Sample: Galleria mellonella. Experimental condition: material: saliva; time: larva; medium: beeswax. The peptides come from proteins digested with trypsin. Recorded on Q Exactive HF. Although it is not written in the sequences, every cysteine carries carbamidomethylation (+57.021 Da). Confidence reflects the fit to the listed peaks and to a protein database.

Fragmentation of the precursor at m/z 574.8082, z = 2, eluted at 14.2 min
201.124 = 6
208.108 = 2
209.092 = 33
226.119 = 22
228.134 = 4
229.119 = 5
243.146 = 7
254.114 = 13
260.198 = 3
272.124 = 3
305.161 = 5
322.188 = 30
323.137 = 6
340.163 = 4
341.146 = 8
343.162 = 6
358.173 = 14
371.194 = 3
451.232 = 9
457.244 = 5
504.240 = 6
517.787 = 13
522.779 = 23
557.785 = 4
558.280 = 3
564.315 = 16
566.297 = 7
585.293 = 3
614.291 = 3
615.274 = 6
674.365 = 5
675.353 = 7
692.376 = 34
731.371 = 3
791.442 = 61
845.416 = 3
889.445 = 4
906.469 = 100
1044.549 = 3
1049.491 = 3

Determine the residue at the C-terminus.
Arginine, symbol R.

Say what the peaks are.
- y2, 322.188
- y3, 451.232
- y4, 564.315
- y5, 692.376
- y6, 791.442
- y7, 906.469
- y8^2, 517.787
- b2, 243.146
- b3, 358.173
- b4, 457.244
- y2-17, 305.161
- y5-18, 674.365
- y5-17, 675.353
- y7-17, 889.445
- b2-17, 226.119
- b3-18, 340.163
- b3-17, 341.146
- p-17^2, 566.297
- internal VQ, 228.134
- internal DVQ, 343.162
- internal QLE, 371.194

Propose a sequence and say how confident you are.
1) NKDVQLEFR (99%)

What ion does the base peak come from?
Identity of m/z 906.469: y7 - the last 7 residues (DVQLEFR), charge 1+.

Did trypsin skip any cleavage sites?
Missed sites: 1, after K2.